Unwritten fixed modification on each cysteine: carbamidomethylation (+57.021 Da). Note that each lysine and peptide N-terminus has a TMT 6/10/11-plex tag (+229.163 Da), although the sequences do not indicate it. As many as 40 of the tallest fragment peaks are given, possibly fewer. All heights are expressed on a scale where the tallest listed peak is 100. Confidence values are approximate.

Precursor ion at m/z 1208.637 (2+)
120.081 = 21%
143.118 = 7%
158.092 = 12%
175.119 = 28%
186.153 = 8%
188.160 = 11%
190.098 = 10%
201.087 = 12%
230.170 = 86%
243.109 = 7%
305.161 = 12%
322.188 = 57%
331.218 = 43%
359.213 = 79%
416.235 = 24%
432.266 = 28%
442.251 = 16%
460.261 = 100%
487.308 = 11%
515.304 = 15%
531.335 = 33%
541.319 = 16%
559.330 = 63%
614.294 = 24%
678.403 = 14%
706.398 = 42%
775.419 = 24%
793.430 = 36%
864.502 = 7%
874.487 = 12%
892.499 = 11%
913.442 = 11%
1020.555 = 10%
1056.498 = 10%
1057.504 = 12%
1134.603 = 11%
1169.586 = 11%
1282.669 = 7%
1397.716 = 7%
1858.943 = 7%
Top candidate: ETVFSVQNLIE(me)GLEYEFR, 85%
Mods: methylation on E11 | Elemental formula: C108[13C]4H171N24[15N]O34 | Backbone bonds with an ion: 14 of 17 | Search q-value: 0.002 | Source protein: Titin (Ttn, A2ASS6) | Neutral mass: 2415.259 Da
Identified fragments: 120.08: immonium F, 158.09: y(1)-NH3, 175.12: y(1), 201.09: internal-E(me)G, 230.17: whole tag, 243.11: internal-QN, 305.16: y(2)-NH3, 322.19: y(2), 331.22: a(1), 359.21: b(1), 432.27: a(2), 442.25: b(2)-H2O, 460.26: b(2), 531.34: a(3), 541.32: b(3)-H2O, 559.33: b(3), 614.29: y(4), 678.40: a(4), 706.40: b(4), 775.42: b(5)-H2O, 793.43: b(5), 864.50: a(6), 874.49: b(6)-H2O, 892.50: b(6), 913.44: y(7), 1020.56: b(7), 1056.50: y(8), 1057.50: y(8)+i, 1134.60: b(8), 1169.59: y(9), 1282.67: y(10)

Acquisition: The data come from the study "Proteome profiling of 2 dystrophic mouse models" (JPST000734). Organism(s): Mus musculus. Conditions of this sample: strain: C57BL/6 background; material: tibialis anterior muscle; health: mixed: healthy and Duchenne muscular dystrophy models; multiplexed genotypes: wild type, mdx, mdx52 (3 mice each); fraction: IEF fraction 32. Cleaved with trypsin. Run on Q Exactive, fragmented with HCD.